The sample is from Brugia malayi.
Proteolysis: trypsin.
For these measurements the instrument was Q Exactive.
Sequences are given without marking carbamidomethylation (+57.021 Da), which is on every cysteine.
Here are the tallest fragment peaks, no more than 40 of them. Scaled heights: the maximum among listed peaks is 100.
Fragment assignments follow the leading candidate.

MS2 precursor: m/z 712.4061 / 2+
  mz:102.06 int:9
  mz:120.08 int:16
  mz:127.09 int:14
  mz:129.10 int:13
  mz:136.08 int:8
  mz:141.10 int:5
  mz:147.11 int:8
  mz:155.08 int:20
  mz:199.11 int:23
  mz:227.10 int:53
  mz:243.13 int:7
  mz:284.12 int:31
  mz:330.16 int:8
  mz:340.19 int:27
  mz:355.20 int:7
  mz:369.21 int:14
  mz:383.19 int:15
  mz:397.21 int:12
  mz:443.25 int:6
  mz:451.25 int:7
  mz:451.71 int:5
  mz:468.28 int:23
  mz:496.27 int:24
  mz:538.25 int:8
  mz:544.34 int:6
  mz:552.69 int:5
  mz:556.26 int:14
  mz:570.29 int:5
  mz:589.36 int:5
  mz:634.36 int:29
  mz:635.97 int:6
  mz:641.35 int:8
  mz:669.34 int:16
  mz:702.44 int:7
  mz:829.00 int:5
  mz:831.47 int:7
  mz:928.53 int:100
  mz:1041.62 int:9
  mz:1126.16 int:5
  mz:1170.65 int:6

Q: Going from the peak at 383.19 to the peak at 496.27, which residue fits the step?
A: The separation is 113.08, consistent with leucine or isoleucine (L/I) at residue mass 113.08.

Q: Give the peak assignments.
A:
m/z 147.11: y1 +K
m/z 589.36: y5
m/z 702.44: y6 +L
m/z 831.47: y7 +E
m/z 928.53: y8 +P
m/z 1041.62: y9 +I
m/z 1170.65: y10 +E
m/z 634.36: y11++ +P
m/z 383.19: b4
m/z 496.27: b5 +I
m/z 129.10: a2
m/z 355.20: a4
m/z 468.28: a5
m/z 284.12: int. GPE
m/z 330.16: int. ELS
m/z 340.19: int. PEI
m/z 397.21: int. GPEI
m/z 443.25: int. LSEL
m/z 556.26: int. PELSE
m/z 669.34: int. PELSEL
m/z 102.06: imm E

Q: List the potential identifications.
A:
- VGPEIPELSELLK | confident

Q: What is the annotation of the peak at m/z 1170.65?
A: The peak at m/z 1170.65 is y10: the last 10 residues (EIPELSELLK), charge 1+.